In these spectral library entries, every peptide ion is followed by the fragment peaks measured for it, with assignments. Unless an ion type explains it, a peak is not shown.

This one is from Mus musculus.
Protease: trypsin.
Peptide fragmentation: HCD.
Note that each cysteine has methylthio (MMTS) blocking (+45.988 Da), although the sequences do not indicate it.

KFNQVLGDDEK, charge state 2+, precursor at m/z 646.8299
```text
101.11;5% <a1>
102.06;4% <immonium E>
120.08;6% <immonium F>
129.10;100% <y1-18>
130.09;17% <y1-17>
147.11;31% <y1>
213.16;3% <int. VL>
243.11;4% <int. NQ>
258.15;43% <y2-18>
258.16;5% <b2-18>
276.15;38% <y2>
276.17;11% <b2>
342.18;4% <int. NQV>
390.17;3% <int. FNQ>
391.18;16% <y3>
501.25;4% <b4-17>
506.21;4% <y4>
545.22;3% <y5-18>
563.23;27% <y5>
589.35;4% <a5>
600.31;4% <b5-17>
617.34;12% <b5>
637.82;4% <p-18^2>
638.31;23% <p-17^2>
676.32;44% <y6>
702.43;4% <a6>
730.42;13% <b6>
775.38;26% <y7>
902.47;13% <b8>
1000.47;5% <b9-17>
1017.49;73% <b9>
1146.55;4% <b10>
1164.56;26% <y10>
```
ID confidence: very high

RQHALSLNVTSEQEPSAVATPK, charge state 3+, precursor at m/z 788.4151
```text
240.10;6% <int. EQ-18>
244.17;20% <y2>
258.11;10% <int. EQ>
303.68;5% <b5^2>
315.17;5% <int. SLN>
327.20;6% <y3-18>
338.19;12% <b6-18^2>
345.21;14% <y3>
347.19;16% <b6^2>
355.20;5% <int. PSAV>
385.72;11% <y8^2>
394.73;14% <b7-18^2>
398.24;9% <y4-18>
403.73;11% <b7^2>
416.25;7% <y4>
422.23;8% <b3>
451.75;6% <b8-18^2>
460.76;100% <b8^2>
493.26;11% <b4>
510.29;41% <b9^2>
515.32;6% <y5>
527.28;11% <int. PSAVAT>
551.81;16% <b10-18^2>
560.82;12% <b10^2>
595.32;7% <b11-18^2>
606.35;23% <b5>
659.85;9% <b12-18^2>
660.35;10% <b12-18^2+i>
668.85;6% <b12^2>
673.39;7% <y7>
693.38;13% <b6>
732.88;7% <b13^2>
770.44;77% <y8>
778.47;5% <a7>
797.41;11% <b14^2>
806.46;22% <b7>
881.48;6% <y9-18>
899.48;24% <y9>
920.51;34% <b8>
991.58;17% <a9>
1010.52;11% <y10-17>
1019.57;24% <b9>
1027.54;22% <y10>
1102.61;6% <b10-18>
1120.62;13% <b10>
1156.58;15% <y11>
1226.60;6% <y12-17>
1243.62;33% <y12>
1336.70;14% <b12>
1344.66;27% <y13>
1593.80;9% <b14>
```
ID confidence: very high

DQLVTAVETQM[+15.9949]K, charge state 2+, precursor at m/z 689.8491
```text
143.12;6% <int. AV-28>
147.11;12% <y1>
171.11;4% <int. AV>
201.12;4% <int. VT>
216.10;4% <a2>
226.08;6% <b2-18>
227.07;8% <b2-17>
244.09;100% <b2>
294.15;8% <y2>
339.17;4% <b3-18>
340.15;6% <b3-17>
357.18;59% <b3>
422.21;3% <y3>
456.24;8% <b4>
523.25;16% <y4>
588.30;3% <y5-64>
635.27;4% <y5-17>
652.30;14% <y5>
680.84;5% <p-18^2>
687.37;5% <y6-64>
751.36;16% <y6>
758.40;10% <y7-64>
822.40;19% <y7>
859.45;26% <y8-64>
923.45;64% <y8>
958.52;13% <y9-64>
1022.52;27% <y9>
1135.60;12% <y10>
```
ID confidence: very high

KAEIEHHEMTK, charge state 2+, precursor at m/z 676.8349
```text
147.11;25% <y1>
200.14;10% <b2>
248.16;64% <y2>
311.17;7% <b3-18>
329.18;14% <b3>
379.20;48% <y3>
414.27;13% <a4>
442.27;23% <b4>
487.74;33% <b8^2>
490.23;8% <y4-18>
508.24;15% <y4>
553.26;29% <b9^2>
568.26;12% <y9-18^2>
571.31;10% <b5>
577.27;34% <y9^2>
594.78;15% <b10-18^2>
603.78;22% <b10^2>
612.79;76% <y10^2>
645.30;47% <y5>
667.83;71% <p-18^2>
668.33;100% <p-17^2>
680.37;9% <a6>
708.37;30% <b6>
782.36;50% <y6>
845.42;24% <b7>
911.40;55% <y7>
974.47;36% <b8>
1024.49;37% <y8>
1105.51;39% <b9>
1153.53;48% <y9>
1206.55;14% <b10>
1224.57;100% <y10>
```
ID confidence: very high

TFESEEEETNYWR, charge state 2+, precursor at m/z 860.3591
```text
159.09;8% <immonium W>
175.12;16% <y1>
189.09;4% <int. ES-28>
216.10;6% <int. TN>
217.08;6% <int. ES>
221.13;100% <a2>
241.08;5% <int. EE-18>
249.12;49% <b2>
259.09;15% <int. EE>
277.12;8% <int. FE>
361.20;16% <y2>
378.17;7% <b3>
524.26;6% <y3>
576.23;4% <b5-18>
739.35;18% <y5>
868.39;22% <y6>
997.44;35% <y7>
1126.48;34% <y8>
1255.52;20% <y9>
1342.55;61% <y10>
1453.59;5% <y11-18>
1471.60;31% <y11>
```
ID confidence: very high